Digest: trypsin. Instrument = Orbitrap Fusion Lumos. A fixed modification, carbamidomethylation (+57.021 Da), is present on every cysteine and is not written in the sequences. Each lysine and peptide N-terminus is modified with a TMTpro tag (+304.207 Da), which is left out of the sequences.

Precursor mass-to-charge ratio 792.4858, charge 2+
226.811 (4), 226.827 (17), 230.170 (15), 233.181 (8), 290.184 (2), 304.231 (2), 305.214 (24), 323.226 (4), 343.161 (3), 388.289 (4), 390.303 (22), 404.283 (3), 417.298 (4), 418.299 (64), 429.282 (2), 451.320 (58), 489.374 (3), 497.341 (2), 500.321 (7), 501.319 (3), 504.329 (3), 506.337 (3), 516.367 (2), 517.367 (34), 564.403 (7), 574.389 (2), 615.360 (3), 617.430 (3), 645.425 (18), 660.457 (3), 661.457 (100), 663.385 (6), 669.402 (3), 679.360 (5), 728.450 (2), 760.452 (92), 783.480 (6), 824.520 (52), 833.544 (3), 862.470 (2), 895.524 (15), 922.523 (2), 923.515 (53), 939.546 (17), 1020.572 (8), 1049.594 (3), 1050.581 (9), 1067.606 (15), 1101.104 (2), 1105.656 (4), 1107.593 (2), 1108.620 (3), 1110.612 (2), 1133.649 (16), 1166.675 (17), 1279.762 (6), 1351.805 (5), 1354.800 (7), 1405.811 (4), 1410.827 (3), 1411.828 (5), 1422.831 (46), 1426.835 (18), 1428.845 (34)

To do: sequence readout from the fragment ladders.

The neutral mass of the precursor (m/z 792.4858, 2+) is 1582.957 Da.

y ladder, starting at 19.018 for water plus a proton, read from the C-terminus:
y1 451.320: +432.302 = K(+304.21)
y2 564.403: +113.083 = L/I
y3 661.457: +97.054 = P
y4 824.520: +163.063 = Y
y5 939.546: +115.026 = D
y6 1067.606: +128.060 = Q
y7 1166.675: +99.069 = V
From the last y ion up to MH+: 417.29 = L/I with the terminal +304.21

b fragments, read from the N-terminus, starting with one proton (1.007):
b1 418.299: +417.292 = L/I with the terminal +304.21
b2 517.367: +99.068 = V
b3 645.425: +128.058 = Q
b4 760.452: +115.027 = D
b5 923.515: +163.063 = Y
b6 1020.572: +97.057 = P
b7 1133.649: +113.077 = L/I
Beyond the last b ion, up to the whole peptide (MH+, less water): 432.30 = K(+304.21)

LVQDYPIK is the matched peptide, and its calculated mass is 1582.958 Da. The ladders do not distinguish L from I.

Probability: 99%
Labelled peaks: 661.457 [y3]; 760.452 [b4]; 418.299 [b1]; 451.320 [y1]; 923.515 [b5]; 824.520 [y4]; 517.367 [b2]; 305.214 [whole tag]; 390.303 [a1]; 645.425 [b3]; 939.546 [y5]; 1166.675 [y7]; 1133.649 [b7]; 895.524 [a5]; 1067.606 [y6]; 1050.581 [y6-NH3]; 1020.572 [b6]; 564.403 [y2]; 783.480 [prec-H2O^2]; 1105.656 [a7]; 489.374 [a2]; 343.161 [VQD internal]; 617.430 [a3]; 1049.594 [y6-H2O]; 922.523 [y5-NH3]